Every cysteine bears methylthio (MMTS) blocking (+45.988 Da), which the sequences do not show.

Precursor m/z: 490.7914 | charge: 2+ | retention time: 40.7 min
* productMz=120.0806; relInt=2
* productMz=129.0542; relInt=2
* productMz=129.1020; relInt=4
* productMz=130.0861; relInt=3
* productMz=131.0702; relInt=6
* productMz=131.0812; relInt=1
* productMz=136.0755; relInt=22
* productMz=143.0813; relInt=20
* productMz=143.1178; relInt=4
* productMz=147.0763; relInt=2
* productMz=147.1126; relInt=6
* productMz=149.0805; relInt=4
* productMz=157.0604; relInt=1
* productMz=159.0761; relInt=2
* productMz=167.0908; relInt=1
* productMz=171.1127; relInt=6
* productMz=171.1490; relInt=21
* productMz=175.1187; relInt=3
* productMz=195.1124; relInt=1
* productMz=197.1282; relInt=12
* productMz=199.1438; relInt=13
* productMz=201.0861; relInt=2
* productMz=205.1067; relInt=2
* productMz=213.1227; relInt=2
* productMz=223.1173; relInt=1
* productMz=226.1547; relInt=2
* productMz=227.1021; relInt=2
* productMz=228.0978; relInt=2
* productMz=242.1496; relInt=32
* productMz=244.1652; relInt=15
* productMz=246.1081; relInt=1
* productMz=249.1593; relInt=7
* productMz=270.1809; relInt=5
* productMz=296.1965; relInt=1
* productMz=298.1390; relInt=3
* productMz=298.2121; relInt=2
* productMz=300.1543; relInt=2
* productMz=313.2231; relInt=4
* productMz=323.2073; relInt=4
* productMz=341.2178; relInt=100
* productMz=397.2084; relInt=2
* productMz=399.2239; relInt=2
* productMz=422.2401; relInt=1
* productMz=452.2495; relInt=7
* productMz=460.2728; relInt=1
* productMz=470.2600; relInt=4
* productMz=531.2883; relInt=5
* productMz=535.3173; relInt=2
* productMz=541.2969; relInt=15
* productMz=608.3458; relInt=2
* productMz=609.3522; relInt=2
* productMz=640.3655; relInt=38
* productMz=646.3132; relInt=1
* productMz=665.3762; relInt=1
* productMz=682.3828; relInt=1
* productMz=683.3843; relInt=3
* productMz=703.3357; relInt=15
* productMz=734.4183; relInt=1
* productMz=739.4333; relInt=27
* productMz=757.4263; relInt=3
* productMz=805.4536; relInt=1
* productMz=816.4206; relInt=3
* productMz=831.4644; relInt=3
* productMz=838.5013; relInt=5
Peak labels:
y1 +K	147.11
y2 +P	244.17
y4 +EP	470.26
y5 +A	541.30
y7 +VV	739.43
y8 +V	838.50
b2 +AA	143.08
b3 +V	242.15
b4 +V	341.22
b7 +VAE	640.37
y1-18	129.10
y1-17	130.09
y2-18	226.15
y4-18	452.25
b4-18	323.21
a4	313.22
int(AV-28)	143.12
int(AV)	171.11
int(VV-28)	171.15
int(PP)	195.11
int(VV)	199.14
int(AE)	201.09
int(EP)	227.10
int(AVV)	270.18
int(AEP)	298.14
int(VVV)	298.21
int(VAE)	300.15
int(VAEP)	397.21
int(VVAE)	399.22
Candidates:
* AAVVVAEPPK	0.99
Calculated monoisotopic mass: 979.5702 Da
Matched intensity: 75%
Bonds covered: 8 of 9
Source protein: Flavodoxin-like domain-containing protein (AXG93_4461s1430, A0A176WRJ6)
Protein positions: 79-88
Precursor neutral mass: 979.568 Da
Order not shown by the fragments: none

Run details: Origin (species): Marchantia polymorpha. For digestion, trypsin was used. For these measurements the instrument was Orbitrap Exploris 480 and fragmentation was done by HCD.